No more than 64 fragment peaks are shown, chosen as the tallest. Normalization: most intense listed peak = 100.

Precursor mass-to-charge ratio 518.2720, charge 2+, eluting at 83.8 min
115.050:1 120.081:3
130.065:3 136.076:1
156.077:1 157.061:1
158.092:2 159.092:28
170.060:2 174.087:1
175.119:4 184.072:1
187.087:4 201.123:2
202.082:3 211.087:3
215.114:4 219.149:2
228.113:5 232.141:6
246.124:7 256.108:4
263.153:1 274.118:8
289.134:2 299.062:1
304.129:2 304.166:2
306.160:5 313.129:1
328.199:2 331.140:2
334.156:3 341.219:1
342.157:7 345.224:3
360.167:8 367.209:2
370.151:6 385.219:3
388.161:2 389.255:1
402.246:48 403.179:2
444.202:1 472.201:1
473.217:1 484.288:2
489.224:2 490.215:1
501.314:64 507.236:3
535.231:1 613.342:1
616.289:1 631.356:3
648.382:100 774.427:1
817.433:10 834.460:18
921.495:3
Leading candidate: GGSWFVGLGR
Reliability: almost certain
Could also be: n/a
PTMs: none; Molecular formula: C48H70N14O12; Monoisotopic mass: 1034.5298 Da; Intensity explained: 87%; Cleavages seen: 8 of 9; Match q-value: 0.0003; Order not shown by the fragments: none
Ions assigned:
115.050:1(b2+) 120.081:3(immonium F)
130.065:3(unassigned) 136.076:1(unassigned)
156.077:1(unassigned) 157.061:1(unassigned)
158.092:2(y1-NH3+) 159.092:28(immonium W)
170.060:2(unassigned) 174.087:1(a3+)
175.119:4(y1+) 184.072:1(b3-H2O+)
187.087:4(unassigned) 201.123:2(unassigned)
202.082:3(b3+) 211.087:3(unassigned)
215.114:4(y2-NH3+) 219.149:2(unassigned)
228.113:5(unassigned) 232.141:6(y2+)
246.124:7(int(SW-CO)) 256.108:4(int(SW-H2O))
263.153:1(unassigned) 274.118:8(int(SW))
289.134:2(unassigned) 299.062:1(unassigned)
304.129:2(unassigned) 304.166:2(int(FVG))
306.160:5(int(WF-CO)) 313.129:1(int(GSW-H2O))
328.199:2(y3-NH3+) 331.140:2(int(GSW))
334.156:3(int(WF)) 341.219:1(unassigned)
342.157:7(unassigned) 345.224:3(y3+)
360.167:8(a4+) 367.209:2(unassigned)
370.151:6(b4-H2O+) 385.219:3(y4-NH3+)
388.161:2(b4+) 389.255:1(unassigned)
402.246:48(y4+) 403.179:2(unassigned)
444.202:1(unassigned) 472.201:1(unassigned)
473.217:1(unassigned) 484.288:2(y5-NH3+)
489.224:2(unassigned) 490.215:1(unassigned)
501.314:64(y5+) 507.236:3(a5+)
535.231:1(b5+) 613.342:1(unassigned)
616.289:1(b6-H2O+) 631.356:3(y6-NH3+)
648.382:100(y6+) 774.427:1(unassigned)
817.433:10(y7-NH3+) 834.460:18(y7+)
921.495:3(y8+)

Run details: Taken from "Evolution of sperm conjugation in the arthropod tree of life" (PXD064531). Recorded for this sample: organism: Cuerna striata; material: spermatostyles (pooled from several males); extract: SDS-PAGE gel slice, in-gel tryptic digest; fraction: gel slice 3. Digestion protease: trypsin. Analysis was carried out on Orbitrap Fusion Lumos.